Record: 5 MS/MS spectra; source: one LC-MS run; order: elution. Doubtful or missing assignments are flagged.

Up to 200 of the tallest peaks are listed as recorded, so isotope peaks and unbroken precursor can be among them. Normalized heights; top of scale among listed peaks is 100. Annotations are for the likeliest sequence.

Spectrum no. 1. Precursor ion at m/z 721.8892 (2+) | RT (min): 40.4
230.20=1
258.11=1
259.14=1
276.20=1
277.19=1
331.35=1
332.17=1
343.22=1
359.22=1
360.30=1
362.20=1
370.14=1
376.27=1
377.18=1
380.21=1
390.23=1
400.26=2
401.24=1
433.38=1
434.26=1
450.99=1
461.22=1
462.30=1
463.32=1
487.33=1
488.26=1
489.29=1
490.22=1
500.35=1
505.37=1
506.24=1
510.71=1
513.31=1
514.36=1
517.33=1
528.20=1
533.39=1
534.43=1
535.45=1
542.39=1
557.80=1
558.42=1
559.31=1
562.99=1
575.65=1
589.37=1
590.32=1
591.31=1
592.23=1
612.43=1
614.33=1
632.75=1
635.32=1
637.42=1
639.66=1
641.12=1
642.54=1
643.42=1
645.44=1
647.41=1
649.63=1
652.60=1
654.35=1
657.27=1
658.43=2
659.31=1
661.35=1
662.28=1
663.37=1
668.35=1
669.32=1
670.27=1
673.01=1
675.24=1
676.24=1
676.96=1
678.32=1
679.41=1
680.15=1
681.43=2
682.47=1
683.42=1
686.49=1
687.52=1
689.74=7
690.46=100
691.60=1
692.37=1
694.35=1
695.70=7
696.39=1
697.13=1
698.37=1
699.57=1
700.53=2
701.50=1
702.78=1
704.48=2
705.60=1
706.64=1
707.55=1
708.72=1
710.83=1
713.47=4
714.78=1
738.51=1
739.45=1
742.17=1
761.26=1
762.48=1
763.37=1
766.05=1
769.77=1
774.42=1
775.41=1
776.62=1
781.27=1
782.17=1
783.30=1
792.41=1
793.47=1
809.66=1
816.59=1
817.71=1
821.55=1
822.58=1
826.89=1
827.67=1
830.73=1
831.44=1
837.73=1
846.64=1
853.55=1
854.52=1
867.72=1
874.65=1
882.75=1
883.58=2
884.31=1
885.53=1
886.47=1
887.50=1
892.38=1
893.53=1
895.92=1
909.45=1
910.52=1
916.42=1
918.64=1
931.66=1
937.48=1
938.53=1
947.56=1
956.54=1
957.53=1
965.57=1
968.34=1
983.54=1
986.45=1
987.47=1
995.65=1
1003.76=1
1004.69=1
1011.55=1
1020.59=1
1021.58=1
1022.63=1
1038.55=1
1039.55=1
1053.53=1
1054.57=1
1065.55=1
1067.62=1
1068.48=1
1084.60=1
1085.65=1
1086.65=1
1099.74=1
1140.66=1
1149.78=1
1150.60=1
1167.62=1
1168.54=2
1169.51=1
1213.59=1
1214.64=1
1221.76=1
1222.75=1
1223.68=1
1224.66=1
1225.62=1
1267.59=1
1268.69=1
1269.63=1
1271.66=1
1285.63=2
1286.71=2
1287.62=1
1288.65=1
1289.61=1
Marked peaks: no assignments
Top hit: (+229.16)-EGAAM(+15.99)GFTGK(+229.16) [fairly confident]

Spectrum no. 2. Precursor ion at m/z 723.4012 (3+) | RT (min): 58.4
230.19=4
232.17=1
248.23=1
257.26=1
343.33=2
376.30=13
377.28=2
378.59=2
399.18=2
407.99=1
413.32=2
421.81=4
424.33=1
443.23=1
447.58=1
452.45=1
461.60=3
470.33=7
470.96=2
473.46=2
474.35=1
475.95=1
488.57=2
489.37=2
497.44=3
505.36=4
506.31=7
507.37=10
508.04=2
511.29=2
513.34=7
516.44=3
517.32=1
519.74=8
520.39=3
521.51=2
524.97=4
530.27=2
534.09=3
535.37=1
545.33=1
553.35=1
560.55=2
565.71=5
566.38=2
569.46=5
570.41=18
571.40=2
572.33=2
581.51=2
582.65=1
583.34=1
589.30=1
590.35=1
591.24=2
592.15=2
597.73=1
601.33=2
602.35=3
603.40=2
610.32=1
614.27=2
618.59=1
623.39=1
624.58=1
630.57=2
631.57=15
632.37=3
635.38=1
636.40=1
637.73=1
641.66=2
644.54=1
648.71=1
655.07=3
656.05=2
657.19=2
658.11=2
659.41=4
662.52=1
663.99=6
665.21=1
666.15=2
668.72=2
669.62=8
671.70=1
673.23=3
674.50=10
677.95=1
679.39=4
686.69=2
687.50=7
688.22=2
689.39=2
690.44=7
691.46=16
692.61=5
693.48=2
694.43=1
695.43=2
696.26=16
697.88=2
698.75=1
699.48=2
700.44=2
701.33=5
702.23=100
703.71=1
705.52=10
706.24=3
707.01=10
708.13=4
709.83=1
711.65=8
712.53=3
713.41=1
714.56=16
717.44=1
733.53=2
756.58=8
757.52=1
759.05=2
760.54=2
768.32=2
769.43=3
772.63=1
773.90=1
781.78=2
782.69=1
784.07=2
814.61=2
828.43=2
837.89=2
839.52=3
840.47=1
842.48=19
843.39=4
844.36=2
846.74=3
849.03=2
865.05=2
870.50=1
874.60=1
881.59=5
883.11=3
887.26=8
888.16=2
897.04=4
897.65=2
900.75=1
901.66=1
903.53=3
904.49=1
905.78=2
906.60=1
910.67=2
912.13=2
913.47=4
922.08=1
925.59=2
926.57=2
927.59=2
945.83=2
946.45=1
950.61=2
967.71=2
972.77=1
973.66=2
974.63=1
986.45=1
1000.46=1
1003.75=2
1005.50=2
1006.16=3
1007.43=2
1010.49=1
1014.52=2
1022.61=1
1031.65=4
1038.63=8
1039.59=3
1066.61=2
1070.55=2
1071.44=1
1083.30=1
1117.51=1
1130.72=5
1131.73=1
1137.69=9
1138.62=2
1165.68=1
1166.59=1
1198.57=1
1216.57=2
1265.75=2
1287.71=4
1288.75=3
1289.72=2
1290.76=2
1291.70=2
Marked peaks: b1 343.33, y1 376.30, y1 isotope 377.28, a3 489.37, y12-H2O^3+ or y7-H2O^2+ 507.37, y2 513.34, y3 570.41, y3 isotope 571.40, b4 631.57, b4 isotope 632.37, y10^2+ 663.99, b11^2+ 707.01, y5 756.58, y5 isotope 757.52, y12^2+ 769.43, b6 842.48, b6 isotope 843.39, b15^2+ 897.04, y6 903.53, y6 isotope 904.49, y15^2+ 913.47, y7-NH3 1014.52, y7 1031.65, b8 1038.63, b8 isotope 1039.59, y8 1130.72, y8 isotope 1131.73, b9 1137.69, b9 isotope 1138.62
Top hit: (+229.16)-ISSNPNPVVQM(+15.99)SVGHK(+229.16) [confident]

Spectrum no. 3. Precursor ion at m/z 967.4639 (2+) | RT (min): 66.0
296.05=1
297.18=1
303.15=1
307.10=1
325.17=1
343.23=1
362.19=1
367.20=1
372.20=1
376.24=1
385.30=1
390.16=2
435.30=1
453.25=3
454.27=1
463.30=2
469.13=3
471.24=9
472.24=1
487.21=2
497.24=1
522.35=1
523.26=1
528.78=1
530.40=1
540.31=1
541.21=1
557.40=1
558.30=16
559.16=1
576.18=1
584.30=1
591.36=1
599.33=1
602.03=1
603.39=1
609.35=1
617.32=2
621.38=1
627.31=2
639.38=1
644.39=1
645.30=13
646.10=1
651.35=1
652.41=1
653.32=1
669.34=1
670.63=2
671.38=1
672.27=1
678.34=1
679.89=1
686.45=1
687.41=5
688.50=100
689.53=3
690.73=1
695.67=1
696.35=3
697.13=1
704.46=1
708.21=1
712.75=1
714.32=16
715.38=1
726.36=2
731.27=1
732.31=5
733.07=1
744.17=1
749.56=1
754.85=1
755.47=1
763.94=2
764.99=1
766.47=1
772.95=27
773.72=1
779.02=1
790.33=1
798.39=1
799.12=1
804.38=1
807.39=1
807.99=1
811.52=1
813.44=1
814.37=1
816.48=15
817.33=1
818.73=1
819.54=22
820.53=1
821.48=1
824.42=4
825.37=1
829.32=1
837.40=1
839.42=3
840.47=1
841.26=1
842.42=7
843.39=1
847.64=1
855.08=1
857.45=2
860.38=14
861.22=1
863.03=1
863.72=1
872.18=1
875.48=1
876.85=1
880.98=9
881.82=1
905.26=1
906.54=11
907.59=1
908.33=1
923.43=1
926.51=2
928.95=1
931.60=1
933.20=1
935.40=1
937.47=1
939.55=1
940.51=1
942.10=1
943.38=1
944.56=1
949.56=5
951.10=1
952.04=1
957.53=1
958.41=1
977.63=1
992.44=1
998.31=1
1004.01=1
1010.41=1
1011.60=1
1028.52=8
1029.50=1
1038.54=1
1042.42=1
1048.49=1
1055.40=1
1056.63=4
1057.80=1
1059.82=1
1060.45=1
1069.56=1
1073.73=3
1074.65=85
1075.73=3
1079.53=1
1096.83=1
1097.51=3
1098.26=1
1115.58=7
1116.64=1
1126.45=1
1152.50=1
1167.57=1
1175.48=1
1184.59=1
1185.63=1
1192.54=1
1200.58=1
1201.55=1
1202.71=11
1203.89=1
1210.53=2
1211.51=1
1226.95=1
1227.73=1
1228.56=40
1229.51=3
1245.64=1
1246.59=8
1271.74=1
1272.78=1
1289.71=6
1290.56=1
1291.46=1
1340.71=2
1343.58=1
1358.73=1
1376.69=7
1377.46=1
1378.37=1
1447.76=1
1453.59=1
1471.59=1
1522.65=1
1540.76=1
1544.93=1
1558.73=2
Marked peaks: b3 390.16, b4-H2O 469.13, b4 487.21, b5 558.30, b5 isotope 559.16, b6-H2O 627.31, b6 645.30, y4 688.50, y4 isotope 689.53, b7-H2O 714.32, b7-H2O isotope 715.38, b7 732.31, y13-H2O^2+ 763.94, y13^2+ 772.95, y14^2+ 816.48, y5 819.54, y5 isotope 820.53, b8-H2O 842.42, b8 860.38, b8 isotope 861.22, y15^2+ 880.98, y6 906.54, y6 isotope 907.59, b10 1028.52, b10 isotope 1029.50, y8-H2O 1056.63, y8-H2O isotope 1057.80, y8 1074.65, y8 isotope 1075.73, b11-H2O 1097.51, b11 1115.58, b11 isotope 1116.64, y9 1202.71, y9 isotope 1203.89, b12-H2O 1228.56, b12 1246.59, y10 1289.71, y10 isotope 1290.56, y11 1376.69
Top hit: (+42.01)-MESPASSQPASMPQSK(+229.16) [confident]

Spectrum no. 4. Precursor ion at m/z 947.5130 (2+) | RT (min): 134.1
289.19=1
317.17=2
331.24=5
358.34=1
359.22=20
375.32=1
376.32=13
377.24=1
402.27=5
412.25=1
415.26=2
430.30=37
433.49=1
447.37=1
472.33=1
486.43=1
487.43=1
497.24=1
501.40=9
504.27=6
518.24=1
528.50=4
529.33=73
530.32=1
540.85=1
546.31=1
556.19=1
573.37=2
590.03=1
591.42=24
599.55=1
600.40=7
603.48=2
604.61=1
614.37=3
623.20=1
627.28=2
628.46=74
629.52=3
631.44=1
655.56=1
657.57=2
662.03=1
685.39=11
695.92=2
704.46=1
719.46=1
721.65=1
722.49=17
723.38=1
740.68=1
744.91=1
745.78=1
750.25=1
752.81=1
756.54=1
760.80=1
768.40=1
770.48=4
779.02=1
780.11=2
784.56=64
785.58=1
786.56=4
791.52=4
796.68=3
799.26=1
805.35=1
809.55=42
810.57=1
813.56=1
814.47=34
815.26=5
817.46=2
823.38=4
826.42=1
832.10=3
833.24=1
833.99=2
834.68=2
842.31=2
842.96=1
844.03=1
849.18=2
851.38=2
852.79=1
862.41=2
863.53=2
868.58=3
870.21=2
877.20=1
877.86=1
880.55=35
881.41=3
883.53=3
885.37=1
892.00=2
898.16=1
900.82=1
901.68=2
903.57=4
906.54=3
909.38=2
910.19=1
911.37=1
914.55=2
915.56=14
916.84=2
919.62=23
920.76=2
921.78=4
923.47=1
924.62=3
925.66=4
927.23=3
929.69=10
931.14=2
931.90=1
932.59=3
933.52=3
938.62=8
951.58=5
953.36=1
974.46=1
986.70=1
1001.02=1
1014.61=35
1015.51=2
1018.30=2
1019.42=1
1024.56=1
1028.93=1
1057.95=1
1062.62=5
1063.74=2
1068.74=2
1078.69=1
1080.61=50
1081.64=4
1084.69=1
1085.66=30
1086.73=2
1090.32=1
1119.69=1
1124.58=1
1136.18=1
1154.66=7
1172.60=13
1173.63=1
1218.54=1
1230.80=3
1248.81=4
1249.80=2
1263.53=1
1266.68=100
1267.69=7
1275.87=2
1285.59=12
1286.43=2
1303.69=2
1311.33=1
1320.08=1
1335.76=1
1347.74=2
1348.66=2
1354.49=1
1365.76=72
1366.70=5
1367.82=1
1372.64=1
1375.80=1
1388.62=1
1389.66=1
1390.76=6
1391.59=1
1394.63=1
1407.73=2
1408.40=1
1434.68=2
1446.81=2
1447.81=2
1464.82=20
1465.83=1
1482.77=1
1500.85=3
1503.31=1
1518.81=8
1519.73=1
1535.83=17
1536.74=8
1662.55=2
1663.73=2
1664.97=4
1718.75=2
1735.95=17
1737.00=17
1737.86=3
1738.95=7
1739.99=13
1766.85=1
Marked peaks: a1 331.24, b1 359.22, y1 376.32, y1 isotope 377.24, a2 402.27, b2 430.30, a3 501.40, y2 504.27, b3 529.33, b3 isotope 530.32, y3 591.42, a4 600.40, b4 628.46, b4 isotope 629.52, y4 722.49, y4 isotope 723.38, a5 786.56, y5-H2O 791.52, y5 809.55, y5 isotope 810.57, b5 814.47, y6 880.55, y6 isotope 881.41, a6 915.56, b6-H2O 925.66, y7-H2O 933.52, p-H2O^2+ 938.62, y7 951.58, b7 1014.61, b7 isotope 1015.51, y8-H2O 1062.62, y8-H2O isotope 1063.74, y8 1080.61, y8 isotope 1081.64, b8 1085.66, b8 isotope 1086.73, b9-H2O 1154.66, b9 1172.60, b9 isotope 1173.63, y9-H2O 1248.81, y9-H2O isotope 1249.80, y9 1266.68, y9 isotope 1267.69, b10-H2O 1285.59, b10-H2O isotope 1286.43, b10 1303.69, y10 1365.76, y10 isotope 1366.70, b11 1390.76, b11 isotope 1391.59, y11-H2O 1446.81, y11 1464.82, y11 isotope 1465.83, b12-H2O 1500.85, b12 1518.81, b12 isotope 1519.73, y12 1535.83, y12 isotope 1536.74
Top hit: (+229.16)-EAVVWEAASMSQK(+229.16) [confident]

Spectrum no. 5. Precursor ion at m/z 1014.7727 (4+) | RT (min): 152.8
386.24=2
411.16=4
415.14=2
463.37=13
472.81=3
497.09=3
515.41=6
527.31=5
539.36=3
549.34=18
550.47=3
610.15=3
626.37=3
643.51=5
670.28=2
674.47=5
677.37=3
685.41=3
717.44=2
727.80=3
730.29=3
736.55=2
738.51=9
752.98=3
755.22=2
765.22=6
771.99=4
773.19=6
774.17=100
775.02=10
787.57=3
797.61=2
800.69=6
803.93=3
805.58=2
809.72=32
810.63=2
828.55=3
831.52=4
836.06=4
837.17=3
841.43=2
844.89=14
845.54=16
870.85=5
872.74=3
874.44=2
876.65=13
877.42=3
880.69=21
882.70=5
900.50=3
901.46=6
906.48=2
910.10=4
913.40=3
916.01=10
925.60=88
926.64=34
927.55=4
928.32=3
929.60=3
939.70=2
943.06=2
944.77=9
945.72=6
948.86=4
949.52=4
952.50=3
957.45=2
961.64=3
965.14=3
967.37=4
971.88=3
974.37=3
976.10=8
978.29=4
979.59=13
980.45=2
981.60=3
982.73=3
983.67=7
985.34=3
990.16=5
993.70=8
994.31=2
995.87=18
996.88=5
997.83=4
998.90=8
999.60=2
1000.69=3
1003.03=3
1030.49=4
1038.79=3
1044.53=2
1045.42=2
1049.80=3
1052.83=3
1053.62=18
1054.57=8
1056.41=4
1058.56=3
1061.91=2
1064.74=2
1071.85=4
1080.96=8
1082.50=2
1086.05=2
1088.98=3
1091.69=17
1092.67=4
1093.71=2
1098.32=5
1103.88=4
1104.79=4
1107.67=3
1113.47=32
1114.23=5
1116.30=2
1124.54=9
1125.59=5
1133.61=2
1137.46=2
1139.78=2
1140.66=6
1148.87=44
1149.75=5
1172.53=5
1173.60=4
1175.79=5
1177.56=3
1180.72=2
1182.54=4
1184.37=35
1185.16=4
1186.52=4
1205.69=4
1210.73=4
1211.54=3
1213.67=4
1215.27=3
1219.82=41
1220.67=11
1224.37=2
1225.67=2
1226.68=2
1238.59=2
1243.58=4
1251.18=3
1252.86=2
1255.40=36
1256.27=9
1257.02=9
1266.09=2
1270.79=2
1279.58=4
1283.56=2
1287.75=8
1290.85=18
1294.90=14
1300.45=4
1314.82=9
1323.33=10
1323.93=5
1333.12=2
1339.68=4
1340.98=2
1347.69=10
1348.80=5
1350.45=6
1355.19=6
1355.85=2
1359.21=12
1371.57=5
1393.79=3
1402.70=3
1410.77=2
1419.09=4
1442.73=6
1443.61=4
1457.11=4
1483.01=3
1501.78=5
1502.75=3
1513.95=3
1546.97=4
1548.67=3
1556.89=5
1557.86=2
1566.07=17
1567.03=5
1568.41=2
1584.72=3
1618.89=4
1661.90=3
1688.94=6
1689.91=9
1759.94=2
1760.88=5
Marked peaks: no assignments
Top hit: no confident match

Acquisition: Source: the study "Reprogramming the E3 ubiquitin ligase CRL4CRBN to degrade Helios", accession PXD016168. Sample origin: Homo sapiens. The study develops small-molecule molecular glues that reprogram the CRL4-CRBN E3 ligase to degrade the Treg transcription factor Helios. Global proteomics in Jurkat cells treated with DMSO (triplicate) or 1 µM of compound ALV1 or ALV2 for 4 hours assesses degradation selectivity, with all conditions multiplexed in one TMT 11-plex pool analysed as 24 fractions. Sample conditions: run type: fraction series; strain: Jurkat; material: cells; health: T-cell acute lymphoblastic leukemia cell line; time: 4 hours; tmt channels: vehicle (DMSO) x3, ALV1 1 µM, ALV2 1 µM; fraction: 24. The peptides come from proteins digested with trypsin. Which instrument and fragmentation? Orbitrap Fusion Lumos and CID. Low-resolution MS/MS; allow 0.5 m/z on fragment masses.